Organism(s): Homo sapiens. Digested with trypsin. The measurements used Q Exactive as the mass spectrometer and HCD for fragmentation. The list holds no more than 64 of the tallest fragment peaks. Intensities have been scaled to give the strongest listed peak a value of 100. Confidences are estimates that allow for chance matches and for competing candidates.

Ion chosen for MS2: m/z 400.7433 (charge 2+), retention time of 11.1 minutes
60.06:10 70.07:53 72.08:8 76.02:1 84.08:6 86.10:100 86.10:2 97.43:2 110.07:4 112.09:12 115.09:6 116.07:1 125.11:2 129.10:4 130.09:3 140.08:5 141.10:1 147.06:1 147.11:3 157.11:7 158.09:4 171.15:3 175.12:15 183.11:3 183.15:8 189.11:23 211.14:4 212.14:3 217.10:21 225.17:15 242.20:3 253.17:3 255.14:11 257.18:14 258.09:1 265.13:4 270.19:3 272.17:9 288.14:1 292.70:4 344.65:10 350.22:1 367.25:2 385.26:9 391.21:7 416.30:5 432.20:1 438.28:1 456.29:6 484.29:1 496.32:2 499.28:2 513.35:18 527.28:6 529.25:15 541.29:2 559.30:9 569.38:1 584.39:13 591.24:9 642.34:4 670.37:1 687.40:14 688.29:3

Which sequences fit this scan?
LCAPLRK
Match probability: 95%
Could also be: none in contention

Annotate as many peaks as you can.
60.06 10 none
70.07 53 imm P
72.08 8 none
76.02 1 none
84.08 6 imm K-NH3
86.10 100 imm L/I
86.10 2 none
97.43 2 none
110.07 4 none
112.09 12 imm R-NH3
115.09 6 none
116.07 1 none
125.11 2 none
129.10 4 y1-H2O
130.09 3 y1-NH3
140.08 5 none
141.10 1 none
147.06 1 none
147.11 3 y1
157.11 7 none
158.09 4 none
171.15 3 none
175.12 15 none
183.11 3 none
183.15 8 int PL-CO
189.11 23 a2
211.14 4 int PL
212.14 3 none
217.10 21 b2
225.17 15 none
242.20 3 int LR-CO
253.17 3 none
255.14 11 none
257.18 14 y4²⁺
258.09 1 none
265.13 4 none
270.19 3 int LR
272.17 9 none
288.14 1 b3
292.70 4 y5²⁺
344.65 10 none
350.22 1 none
367.25 2 int PLR
385.26 9 none
391.21 7 none
416.30 5 y3
432.20 1 none
438.28 1 int APLR
456.29 6 none
484.29 1 none
496.32 2 y4-NH3
499.28 2 none
513.35 18 y4
527.28 6 none
529.25 15 none
541.29 2 none
559.30 9 none
569.38 1 none
584.39 13 y5
591.24 9 none
642.34 4 none
670.37 1 y6-NH3
687.40 14 y6
688.29 3 none